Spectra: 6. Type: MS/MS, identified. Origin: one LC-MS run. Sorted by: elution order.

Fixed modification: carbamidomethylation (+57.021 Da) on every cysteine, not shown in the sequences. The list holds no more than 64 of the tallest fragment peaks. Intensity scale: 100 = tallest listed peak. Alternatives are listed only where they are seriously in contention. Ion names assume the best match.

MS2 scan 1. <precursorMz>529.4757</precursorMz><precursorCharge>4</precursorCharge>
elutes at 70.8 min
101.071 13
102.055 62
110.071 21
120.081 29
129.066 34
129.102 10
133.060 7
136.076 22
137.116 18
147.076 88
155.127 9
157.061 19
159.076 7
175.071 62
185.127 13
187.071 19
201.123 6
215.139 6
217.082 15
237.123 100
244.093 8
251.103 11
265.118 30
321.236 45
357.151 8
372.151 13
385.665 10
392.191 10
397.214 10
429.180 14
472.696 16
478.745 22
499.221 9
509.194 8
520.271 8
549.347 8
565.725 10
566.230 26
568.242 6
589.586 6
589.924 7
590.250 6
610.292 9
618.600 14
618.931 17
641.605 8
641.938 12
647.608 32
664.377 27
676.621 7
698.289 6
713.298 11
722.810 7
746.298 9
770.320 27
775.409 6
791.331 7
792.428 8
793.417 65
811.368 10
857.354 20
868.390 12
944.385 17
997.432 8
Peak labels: Imm-Q (101.071), Imm-E (102.055), Imm-H (110.071), Imm-F (120.081), a(2) (147.076), b(2)-H2O (157.061), int GE-CO (159.076), b(2) (175.071), int GE (187.071), y(2)-H2O (217.082), b(3)-H2O (244.093), y(6)++ (357.151), y(3) (372.151), y(7)++ (385.665), y(8)++ (429.180), y(9)++ (472.696), y(11)++ (565.725), y(5) (566.230), y(18)+++ (589.586), y(18)+++ M+1 (589.924), y(19)+++ (618.600), y(19)+++ M+1 (618.931), y(20)+++ (647.608), y(21)+++ (676.621), y(6) (713.298), y(15)++ (722.810), y(7) (770.320), y(16)++ (791.331), y(8) (857.354), y(9) (944.385)
Interpretation: SSSSGQHGSGLGESSGFGHHES [confident, 99%]
Intensity explained: 51% | Cleavages seen: 13 of 21 | Species: Homo sapiens | Precursor neutral mass: 2113.874 Da

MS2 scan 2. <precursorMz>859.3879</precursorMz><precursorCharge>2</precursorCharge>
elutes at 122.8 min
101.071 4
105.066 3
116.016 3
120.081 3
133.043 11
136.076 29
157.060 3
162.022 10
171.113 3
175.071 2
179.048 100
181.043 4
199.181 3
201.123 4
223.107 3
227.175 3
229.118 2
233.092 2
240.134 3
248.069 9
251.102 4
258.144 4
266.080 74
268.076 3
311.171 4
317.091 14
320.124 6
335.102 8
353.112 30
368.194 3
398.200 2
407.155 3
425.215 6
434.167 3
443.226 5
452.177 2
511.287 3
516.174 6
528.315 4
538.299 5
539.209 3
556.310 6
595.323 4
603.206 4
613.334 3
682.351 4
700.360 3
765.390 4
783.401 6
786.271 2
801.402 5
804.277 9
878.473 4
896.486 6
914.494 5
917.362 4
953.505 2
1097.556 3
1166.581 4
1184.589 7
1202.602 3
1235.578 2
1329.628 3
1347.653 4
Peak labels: Imm-C(cam) (133.043), Imm-Y (136.076), int SS-H2O (157.060), b(2) (171.113), int SS (175.071), y(1) (179.048), int SY-CO (223.107), int SY-H2O (233.092), b(3)-H2O (240.134), y(2)-H2O (248.069), int SY (251.102), b(3) (258.144), y(2) (266.080), b(4)-H2O (311.171), y(3)-H2O (335.102), y(3) (353.112), b(5)-H2O (368.194), b(6)-H2O (425.215), b(6) (443.226), y(4) (516.174), a(7) (528.315), b(7)-H2O (538.299), b(7) (556.310), b(8)-H2O (595.323), y(5) (603.206), b(8) (613.334), b(9)-H2O (682.351), b(9) (700.360), b(10)-H2O (783.401), y(8)-H2O (786.271), b(10) (801.402), y(8) (804.277), b(11)-H2O (896.486), b(11) (914.494), y(9) (917.362), b(12)-H2O (953.505), b(14)-H2O (1097.556), b(15)-H2O (1184.589), b(15) (1202.602), b(16)-H2O (1347.653)
Interpretation: LGSAGGLGSTLGGSSYSSC [confident, 99%]
Intensity explained: 80% | Cleavages seen: 13 of 18 | Species: Homo sapiens | Precursor neutral mass: 1716.761 Da

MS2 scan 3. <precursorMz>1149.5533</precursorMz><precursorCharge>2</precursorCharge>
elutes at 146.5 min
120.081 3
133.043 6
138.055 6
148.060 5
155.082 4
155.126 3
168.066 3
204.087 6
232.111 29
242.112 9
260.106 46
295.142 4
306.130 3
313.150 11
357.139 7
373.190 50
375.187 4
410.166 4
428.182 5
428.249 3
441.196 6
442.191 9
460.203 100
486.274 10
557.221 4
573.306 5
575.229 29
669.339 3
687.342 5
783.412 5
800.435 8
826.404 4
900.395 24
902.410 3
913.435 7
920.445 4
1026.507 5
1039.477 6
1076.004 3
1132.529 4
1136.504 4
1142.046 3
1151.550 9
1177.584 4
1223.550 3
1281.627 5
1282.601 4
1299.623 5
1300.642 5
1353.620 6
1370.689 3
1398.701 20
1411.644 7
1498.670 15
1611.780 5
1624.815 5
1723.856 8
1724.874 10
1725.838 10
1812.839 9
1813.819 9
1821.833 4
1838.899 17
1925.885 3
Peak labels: a(1) (133.043), y(1) (148.060), int PG (155.082), a(2) (232.111), int PGS (242.112), b(2) (260.106), y(3) (306.130), int PGSA (313.150), int DPGS (357.139), b(3) (373.190), int LLSN (428.249), int PEVD (441.196), y(5)-H2O (442.191), y(5) (460.203), b(4) (486.274), y(6)-H2O (557.221), b(5) (573.306), y(6) (575.229), b(6)-H2O (669.339), b(6) (687.342), b(7)-NH3 (783.412), b(7) (800.435), y(9) (900.395), b(21)++ (1076.004), y(11) (1136.504), y(12) (1223.550), b(12)-H2O (1281.627), b(12)-NH3 (1282.601), b(12) (1299.623), b(13) (1398.701), y(14) (1411.644), y(15) (1498.670), b(15) (1624.815), b(16) (1723.856), b(16) M+1 (1724.874), y(18) (1812.839), b(17)-NH3 (1821.833), b(17) (1838.899), y(19) (1925.885)
Interpretation: CVLLSNLSSTSHVPEVDPGSAE [confident, 99%]
Intensity explained: 80% | Cleavages seen: 16 of 21 | Species: Homo sapiens | Precursor neutral mass: 2297.092 Da

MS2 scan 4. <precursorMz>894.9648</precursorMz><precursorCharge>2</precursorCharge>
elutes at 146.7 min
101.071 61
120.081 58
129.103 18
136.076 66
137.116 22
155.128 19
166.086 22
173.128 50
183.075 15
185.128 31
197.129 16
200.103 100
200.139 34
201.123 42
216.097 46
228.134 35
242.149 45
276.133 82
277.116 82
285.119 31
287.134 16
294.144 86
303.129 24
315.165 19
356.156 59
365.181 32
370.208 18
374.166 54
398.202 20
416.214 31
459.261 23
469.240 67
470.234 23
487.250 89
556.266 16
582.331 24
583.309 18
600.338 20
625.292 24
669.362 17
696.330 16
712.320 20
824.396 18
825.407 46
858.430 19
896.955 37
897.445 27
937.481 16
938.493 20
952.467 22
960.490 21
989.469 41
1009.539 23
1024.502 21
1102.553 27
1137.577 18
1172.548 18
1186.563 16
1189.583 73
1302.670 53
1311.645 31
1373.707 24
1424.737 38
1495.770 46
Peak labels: Imm-Q (101.071), Imm-F (120.081), y(1) (166.086), a(2) (173.128), int AI (185.128), int AQ (200.103), b(2) (201.123), int NT (216.097), y(2)-H2O (276.133), y(2)-NH3 (277.116), int SNT-H2O (285.119), int NTA (287.134), y(2) (294.144), int SNT (303.129), b(3) (315.165), y(3) (365.181), int SNTA (374.166), b(4)-H2O (398.202), b(4) (416.214), b(5)-H2O (469.240), b(5) (487.250), b(6)-NH3 (583.309), b(6) (600.338), b(7)-H2O (669.362), y(9) (989.469), y(10) (1102.553), y(11)-NH3 (1172.548), y(11) (1189.583), y(12) (1302.670), b(13) (1311.645), y(13) (1373.707), b(14) (1424.737), b(15) (1495.770)
Interpretation: ISNTAISISDHTALAQF [confident, 99%]
Intensity explained: 64% | Cleavages seen: 11 of 16 | Species: Homo sapiens | Precursor neutral mass: 1787.915 Da

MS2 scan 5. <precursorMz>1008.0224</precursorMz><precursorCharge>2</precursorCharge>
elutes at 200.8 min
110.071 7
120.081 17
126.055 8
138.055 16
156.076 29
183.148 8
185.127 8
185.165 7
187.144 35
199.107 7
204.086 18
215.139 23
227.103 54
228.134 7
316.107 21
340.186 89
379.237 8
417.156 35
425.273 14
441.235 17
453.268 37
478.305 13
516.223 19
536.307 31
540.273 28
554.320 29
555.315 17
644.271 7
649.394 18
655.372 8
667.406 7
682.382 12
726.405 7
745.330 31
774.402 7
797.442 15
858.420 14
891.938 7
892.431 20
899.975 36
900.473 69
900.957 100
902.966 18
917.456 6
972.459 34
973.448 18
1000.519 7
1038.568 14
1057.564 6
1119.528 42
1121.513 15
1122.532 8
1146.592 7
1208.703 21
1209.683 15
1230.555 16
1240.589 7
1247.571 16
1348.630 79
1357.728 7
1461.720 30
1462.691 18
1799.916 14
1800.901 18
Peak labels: Imm-H (110.071), Imm-F (120.081), y(1) (156.076), a(2) (187.144), int PE-CO (199.107), b(2) (215.139), int PE (227.103), int NL (228.134), y(2) (316.107), int LPE (340.186), y(3) (417.156), b(4) (441.235), int LPEL (453.268), y(4) (516.223), b(5)-H2O (536.307), b(5) (554.320), b(6)-H2O (649.394), b(6) (667.406), int PELITQ (682.382), y(6) (745.330), y(7) (858.420), y(15)-H2O++ (891.938), y(15)-NH3++ (892.431), y(15)++ (900.957), y(8) (972.459), y(9) (1119.528), y(10)-NH3 (1230.555), y(10) (1247.571), y(11) (1348.630), y(12) (1461.720), y(15) (1800.901)
Interpretation: TLPELITQFNLTQVTCH [confident, 99%]
Intensity explained: 65% | Cleavages seen: 13 of 16 | Species: Homo sapiens | Precursor neutral mass: 2014.030 Da

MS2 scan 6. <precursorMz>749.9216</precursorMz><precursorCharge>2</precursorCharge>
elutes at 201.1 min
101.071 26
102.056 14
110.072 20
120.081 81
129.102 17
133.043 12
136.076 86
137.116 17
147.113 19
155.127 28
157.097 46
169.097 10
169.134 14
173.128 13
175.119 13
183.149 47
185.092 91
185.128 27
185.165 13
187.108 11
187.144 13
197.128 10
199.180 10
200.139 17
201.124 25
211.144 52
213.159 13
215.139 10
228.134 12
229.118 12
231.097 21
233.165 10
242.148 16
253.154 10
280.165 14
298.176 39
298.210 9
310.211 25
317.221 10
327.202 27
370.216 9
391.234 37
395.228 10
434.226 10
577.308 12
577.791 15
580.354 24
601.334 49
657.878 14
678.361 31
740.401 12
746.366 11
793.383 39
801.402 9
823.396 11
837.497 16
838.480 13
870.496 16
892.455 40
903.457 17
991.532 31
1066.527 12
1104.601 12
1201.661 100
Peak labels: Imm-F (120.081), y(1)-H2O (129.102), y(1) (147.113), a(2) (157.097), int PL-CO (183.149), b(2) (185.092), int LV-CO (185.165), int PL (211.144), int LV (213.159), b(3)-H2O (280.165), b(3) (298.176), int PLV (310.211), y(3) (391.234), b(4) (395.228), y(4) (577.308), y(10)++ (601.334), y(11)++ (657.878), y(5) (678.361), y(6) (793.383), y(7) (892.455), y(8) (991.532), y(9) (1104.601), y(10) (1201.661)
Interpretation: SPLPLVVN(+0.98)TWPFK [confident, 99%]
Intensity explained: 55% | Cleavages seen: 10 of 12 | Species: Homo sapiens | Precursor neutral mass: 1497.829 Da

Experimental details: Organism: Homo sapiens. The sample: material: breast tumour tissue (FFPE) spiked with super-SILAC mix. The method of fragmentation was HCD.